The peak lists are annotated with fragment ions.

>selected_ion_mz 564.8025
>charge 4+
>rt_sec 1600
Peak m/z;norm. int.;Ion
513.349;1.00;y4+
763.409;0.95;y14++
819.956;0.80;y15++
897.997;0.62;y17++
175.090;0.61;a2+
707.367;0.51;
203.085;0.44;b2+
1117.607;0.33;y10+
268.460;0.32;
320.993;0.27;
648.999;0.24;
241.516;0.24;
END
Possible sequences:
  VCGTTGVILSAHTSLGMDPIRK (90%)
Calculated monoisotopic mass: 2255.1766 Da | Error: +1.9 ppm | Backbone bonds with an ion: 6 of 21 | Neutral mass: 2255.181 Da

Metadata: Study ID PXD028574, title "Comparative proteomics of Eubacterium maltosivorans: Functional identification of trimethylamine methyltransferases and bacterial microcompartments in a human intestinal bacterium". Source species: Eubacterium maltosivorans. Cell pellets were sonicated, reduced (DTT), denatured (urea), alkylated (acrylamide), cleaned up by PAC on speedbeads, trypsin-digested overnight; peptides analysed by nanoLC-MS/MS on an Orbitrap Exploris 480. Sample details: material: cells; medium: basal medium with 2.5 g/L peptone and 2.5 g/L yeast extract; treatment: carnitine; dose: 20 mM; time: late exponential phase. For digestion, trypsin was used. These are HCD spectra acquired on Orbitrap Exploris 480.